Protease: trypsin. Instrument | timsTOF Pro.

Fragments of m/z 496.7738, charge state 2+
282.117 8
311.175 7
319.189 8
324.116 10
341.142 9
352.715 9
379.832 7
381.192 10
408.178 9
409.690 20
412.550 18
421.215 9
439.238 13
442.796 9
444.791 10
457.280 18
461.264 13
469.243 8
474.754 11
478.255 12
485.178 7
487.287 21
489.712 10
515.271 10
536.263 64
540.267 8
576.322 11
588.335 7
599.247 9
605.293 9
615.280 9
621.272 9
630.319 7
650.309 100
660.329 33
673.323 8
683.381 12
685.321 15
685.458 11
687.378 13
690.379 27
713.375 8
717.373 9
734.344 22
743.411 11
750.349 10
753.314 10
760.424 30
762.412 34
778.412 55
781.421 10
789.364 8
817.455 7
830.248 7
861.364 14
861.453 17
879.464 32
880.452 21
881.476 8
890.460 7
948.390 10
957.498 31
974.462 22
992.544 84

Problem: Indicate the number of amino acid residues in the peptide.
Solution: It has 8 residues.

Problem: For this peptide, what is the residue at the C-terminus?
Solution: K = lysine.

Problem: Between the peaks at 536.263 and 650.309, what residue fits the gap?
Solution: The observed gap, 114.046, agrees with the residue mass of asparagine (N), 114.043.

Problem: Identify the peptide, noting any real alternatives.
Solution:
1) LTKNPEYK | 99%

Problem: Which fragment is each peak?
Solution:
381.192 → y6-NH3^2+
421.215 → y3-H2O
457.280 → b4
469.243 → internal-KNPE
536.263 → y4
650.309 → y5
683.381 → b6
778.412 → y6
861.453 → y7-H2O
879.464 → y7
992.544 → prec

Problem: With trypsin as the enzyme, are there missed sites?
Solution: Yes, 1; the enzyme did not cut after K3.

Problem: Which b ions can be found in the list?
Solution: b4 and b6.

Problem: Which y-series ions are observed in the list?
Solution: y4, y5, y6 and y7.

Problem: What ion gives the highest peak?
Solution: The signal at m/z 650.309 is annotated y5: the last 5 residues (NPEYK), charge 1+.